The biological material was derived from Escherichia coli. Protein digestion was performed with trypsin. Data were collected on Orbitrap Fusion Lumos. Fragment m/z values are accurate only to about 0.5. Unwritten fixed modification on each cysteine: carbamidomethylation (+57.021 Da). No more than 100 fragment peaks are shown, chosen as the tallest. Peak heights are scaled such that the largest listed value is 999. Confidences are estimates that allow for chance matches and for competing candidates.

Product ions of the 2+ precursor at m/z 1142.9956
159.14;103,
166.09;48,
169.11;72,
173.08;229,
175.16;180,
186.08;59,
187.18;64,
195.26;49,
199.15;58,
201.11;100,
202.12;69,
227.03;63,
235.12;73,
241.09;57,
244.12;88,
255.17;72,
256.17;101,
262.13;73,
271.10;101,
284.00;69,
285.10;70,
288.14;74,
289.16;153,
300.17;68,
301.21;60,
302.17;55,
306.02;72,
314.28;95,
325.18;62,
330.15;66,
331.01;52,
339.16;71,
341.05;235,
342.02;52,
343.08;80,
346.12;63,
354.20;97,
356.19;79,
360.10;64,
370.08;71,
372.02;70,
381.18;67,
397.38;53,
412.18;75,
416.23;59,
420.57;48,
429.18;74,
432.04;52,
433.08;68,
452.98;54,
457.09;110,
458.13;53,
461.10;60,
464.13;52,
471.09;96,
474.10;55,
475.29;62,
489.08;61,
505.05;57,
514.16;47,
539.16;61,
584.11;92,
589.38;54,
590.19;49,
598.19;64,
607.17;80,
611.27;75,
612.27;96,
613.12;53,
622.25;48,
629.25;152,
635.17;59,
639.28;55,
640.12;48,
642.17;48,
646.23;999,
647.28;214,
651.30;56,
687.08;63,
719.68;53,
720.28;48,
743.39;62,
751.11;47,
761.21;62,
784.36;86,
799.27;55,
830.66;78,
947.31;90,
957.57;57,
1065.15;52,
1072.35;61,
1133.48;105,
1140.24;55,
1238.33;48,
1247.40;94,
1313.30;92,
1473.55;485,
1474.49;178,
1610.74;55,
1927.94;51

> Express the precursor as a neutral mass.
It is 2283.977 Da, since (m/z − 1.00728) × 2 gives that value.

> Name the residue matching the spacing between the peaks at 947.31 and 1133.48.
Here the gap is 186.17, a match for tryptophan (W) with its residue mass of 186.08.

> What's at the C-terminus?
That is arginine (R).

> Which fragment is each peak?
y1 +R (175.16); y2 +M (306.02); y5 +GPW (646.23); y6 +D (761.21); y8 +GE (947.31); y9 +W (1133.48); y10 +N (1247.40); y12 +PE (1473.55); y13 +H (1610.74); b2 +TV (201.11); b3 +S (288.14); b5 +NS (489.08); y2-NH3 (289.16); y3-H2O (474.10); y5-NH3 (629.25); b3-NH3 (271.10); b5-H2O (471.09); a2 (173.08); a5 (461.10); a7 (784.36); imm W (159.14); y12 13C (1474.49)

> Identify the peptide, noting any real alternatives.
TVSNSWHPENWGEDGPWMR (high, 99%)

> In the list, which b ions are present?
b2, b3 and b5.

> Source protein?
Phosphoribosylformylglycinamidine synthase (purL, Q8XA46), residues 1267 to 1285.